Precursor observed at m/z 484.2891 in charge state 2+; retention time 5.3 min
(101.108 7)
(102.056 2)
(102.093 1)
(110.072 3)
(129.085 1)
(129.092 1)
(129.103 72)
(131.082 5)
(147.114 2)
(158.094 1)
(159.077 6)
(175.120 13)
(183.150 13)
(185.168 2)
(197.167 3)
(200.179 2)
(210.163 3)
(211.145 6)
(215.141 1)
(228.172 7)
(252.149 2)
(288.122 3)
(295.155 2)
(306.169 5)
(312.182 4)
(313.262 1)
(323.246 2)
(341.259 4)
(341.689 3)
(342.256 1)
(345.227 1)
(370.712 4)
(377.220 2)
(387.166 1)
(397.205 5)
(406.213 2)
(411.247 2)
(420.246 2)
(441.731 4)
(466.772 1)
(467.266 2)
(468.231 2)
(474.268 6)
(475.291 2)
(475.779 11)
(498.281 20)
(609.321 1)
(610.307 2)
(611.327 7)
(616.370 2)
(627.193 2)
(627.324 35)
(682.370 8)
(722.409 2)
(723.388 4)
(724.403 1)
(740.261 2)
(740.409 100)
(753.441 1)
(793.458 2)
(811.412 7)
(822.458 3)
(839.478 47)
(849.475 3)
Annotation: a_1 at 101.108; imm. E at 102.056; imm. H at 110.072; y_1-NH3 at 158.094; y_1 at 175.120; a_2 at 200.179; b_2-H2O at 210.163; b_2-NH3 at 211.145; b_2 at 228.172; y_2-NH3 at 295.155; y_2 at 312.182; a_3 at 313.262; b_3-H2O at 323.246; b_3 at 341.259; y_6(2+) at 370.712; y_3 at 411.247; y_7(2+) at 420.246; parent-H2O(2+) at 475.291; parent-NH3(2+) at 475.779; y_4 at 498.281; y_5-H2O at 609.321; y_5 at 627.324; y_6-NH3 at 723.388; y_6 at 740.409; b_7 at 793.458; y_7-NH3 at 822.458; y_7 at 839.478
Top candidate: KVIESVHR, confident, 99%
Monoisotopic mass: 966.5611 Da
Backbone bonds with an ion: 7 of 7
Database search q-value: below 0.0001
Stretches of unproven order: none
Probably mixed in: SAEAHEGLR (2+, m/z 485.24): b_2 at 159.077; b_3 at 288.122; y_3 at 345.227; y_4 at 474.268; y_5 at 611.327; y_6 at 682.370; y_7 at 811.412

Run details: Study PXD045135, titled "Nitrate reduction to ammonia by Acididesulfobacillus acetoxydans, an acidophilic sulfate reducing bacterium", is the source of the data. The sample comes from Acididesulfobacillus acetoxydans. Experimental condition: strain: DSM 29876; material: cells; medium: anoxic basal medium with glycerol and yeast extract; time: mid-exponential phase; treatment: nitrate as electron acceptor (20 mM nitrate). Proteins were proteolysed with trypsin. Acquisition details: instrument Orbitrap Exploris 480, fragmentation HCD.